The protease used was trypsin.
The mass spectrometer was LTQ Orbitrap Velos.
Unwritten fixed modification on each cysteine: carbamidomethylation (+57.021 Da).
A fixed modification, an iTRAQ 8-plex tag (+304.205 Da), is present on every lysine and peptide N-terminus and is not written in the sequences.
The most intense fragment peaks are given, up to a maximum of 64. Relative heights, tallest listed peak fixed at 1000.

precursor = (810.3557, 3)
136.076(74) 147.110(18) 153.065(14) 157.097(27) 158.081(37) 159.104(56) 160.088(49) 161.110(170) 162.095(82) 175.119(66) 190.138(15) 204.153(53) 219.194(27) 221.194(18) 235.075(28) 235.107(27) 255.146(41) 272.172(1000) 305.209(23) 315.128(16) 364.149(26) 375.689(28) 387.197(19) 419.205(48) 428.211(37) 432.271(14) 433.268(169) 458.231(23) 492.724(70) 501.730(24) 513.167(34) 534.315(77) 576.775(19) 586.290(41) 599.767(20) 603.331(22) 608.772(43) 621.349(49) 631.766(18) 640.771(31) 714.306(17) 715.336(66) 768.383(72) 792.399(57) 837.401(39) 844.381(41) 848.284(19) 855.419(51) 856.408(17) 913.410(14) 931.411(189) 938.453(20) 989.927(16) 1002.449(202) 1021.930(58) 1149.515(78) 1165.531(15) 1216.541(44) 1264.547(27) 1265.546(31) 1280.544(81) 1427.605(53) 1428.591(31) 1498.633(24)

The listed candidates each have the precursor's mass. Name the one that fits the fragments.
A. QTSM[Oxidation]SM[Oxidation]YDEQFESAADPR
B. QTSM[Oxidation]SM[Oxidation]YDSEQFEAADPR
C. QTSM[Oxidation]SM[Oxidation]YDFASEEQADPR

Option C.

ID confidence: 0.99
Peaks accounted for: y1 = 175.119, y2 = 272.172, y3 = 387.197, y4 = 458.231, y5 = 586.290, y6 = 715.336, y7 = 844.381, y8 = 931.411, y9^2 = 501.730, y10 = 1149.515, y11 = 1264.547, y12^2 = 714.306, b1 = 433.268, b2 = 534.315, b3 = 621.349, b4 = 768.383, b5 = 855.419, b6 = 1002.449, b7 = 1165.531, b8 = 1280.544, b9 = 1427.605, b10 = 1498.633, y2-NH3 = 255.146, y8-H2O = 913.410, y9-H2O^2 = 492.724, b3-H2O = 603.331, b5-H2O = 837.401, b6-CH4SO = 938.453, b8-CH4SO = 1216.541, internal SM[Oxidation] = 235.075, internal QAD = 315.128, internal SM[Oxidation]YD = 513.167, imm. Y = 136.076, y11 13C = 1265.546